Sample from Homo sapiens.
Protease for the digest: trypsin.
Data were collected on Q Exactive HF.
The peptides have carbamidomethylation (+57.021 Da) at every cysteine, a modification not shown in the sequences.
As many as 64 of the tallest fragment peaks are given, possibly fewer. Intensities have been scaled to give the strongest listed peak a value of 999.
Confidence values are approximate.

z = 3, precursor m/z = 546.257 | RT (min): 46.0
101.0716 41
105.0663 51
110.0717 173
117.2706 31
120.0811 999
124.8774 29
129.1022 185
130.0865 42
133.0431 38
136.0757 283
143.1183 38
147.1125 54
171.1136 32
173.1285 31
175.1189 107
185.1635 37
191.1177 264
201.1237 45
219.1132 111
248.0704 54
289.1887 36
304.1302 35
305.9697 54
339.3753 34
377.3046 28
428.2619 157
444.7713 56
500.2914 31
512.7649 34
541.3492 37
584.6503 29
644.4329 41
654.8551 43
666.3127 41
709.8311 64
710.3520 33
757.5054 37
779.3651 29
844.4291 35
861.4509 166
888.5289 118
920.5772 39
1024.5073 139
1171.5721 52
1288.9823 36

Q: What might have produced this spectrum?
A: FASCFYGPFRDAAK - 99%

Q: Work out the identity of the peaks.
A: y1+ +K 147.1125, y3+ +AA 289.1887, y8+ 861.4509, y9+ +Y 1024.5073, y9++ 512.7649, y10+ +F 1171.5721, y11++ +C 666.3127, y12++ +S 709.8311, b2+ +FA 219.1132, y1-H2O+ 129.1022, y1-NH3+ 130.0865, y2-NH3+ 201.1237, y8-NH3+ 844.4291, a2+ 191.1177, SC internal 248.0704, immonium F 120.0811, immonium C(cam) 133.0431, immonium Y 136.0757